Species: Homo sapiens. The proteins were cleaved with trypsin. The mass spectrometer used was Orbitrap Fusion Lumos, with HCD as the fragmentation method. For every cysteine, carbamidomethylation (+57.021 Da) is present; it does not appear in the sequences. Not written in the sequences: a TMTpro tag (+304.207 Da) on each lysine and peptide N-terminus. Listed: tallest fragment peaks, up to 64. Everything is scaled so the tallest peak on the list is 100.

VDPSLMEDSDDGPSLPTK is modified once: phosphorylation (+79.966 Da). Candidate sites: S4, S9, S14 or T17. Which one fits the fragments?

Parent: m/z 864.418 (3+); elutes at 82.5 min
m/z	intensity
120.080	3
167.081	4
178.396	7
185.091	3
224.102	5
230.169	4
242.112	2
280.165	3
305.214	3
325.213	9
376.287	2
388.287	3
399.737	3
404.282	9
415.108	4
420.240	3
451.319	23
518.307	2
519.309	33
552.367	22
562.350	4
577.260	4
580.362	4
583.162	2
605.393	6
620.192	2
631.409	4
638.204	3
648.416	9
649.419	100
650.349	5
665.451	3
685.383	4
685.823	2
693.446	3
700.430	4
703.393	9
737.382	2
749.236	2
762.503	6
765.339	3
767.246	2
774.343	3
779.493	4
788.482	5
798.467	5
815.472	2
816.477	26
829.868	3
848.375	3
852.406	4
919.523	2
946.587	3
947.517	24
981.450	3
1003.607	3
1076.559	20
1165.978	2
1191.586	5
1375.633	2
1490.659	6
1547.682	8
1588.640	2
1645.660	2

Judged by b5 at 816.477, b6 at 947.517 and b7 at 1076.559, the fit is to S9 and not to S4. A fit to y6 at 946.587, y7 at 1003.607 and b12 at 1645.660 is obtained with S9 and not with S14. Agreement with y3++ at 325.213, y2 at 552.367 and y3 at 649.419 is found for S9 but not for T17. The modified residue is S9: VDPSLMEDS[Phospho]DDGPSLPTK.

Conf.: 99%
Labelled peaks:
167.081 → PS-H2O internal
185.091 → PS internal
224.102 → GPS-H2O internal
242.112 → GPS internal
305.214 → intact tag
325.213 → y3++
376.287 → a1
404.282 → b1
451.319 → y1
519.309 → b2
552.367 → y2
631.409 → y3-H2O
649.419 → y3
685.383 → b4-H2O
703.393 → b4
762.503 → y4
788.482 → a5
798.467 → b5-H2O
816.477 → b5
919.523 → a6
946.587 → y6
947.517 → b6
1003.607 → y7
1076.559 → b7
1191.586 → b8
1375.633 → b10-H3PO4
1490.659 → b11-H3PO4
1547.682 → b12-H3PO4
1588.640 → b11
1645.660 → b12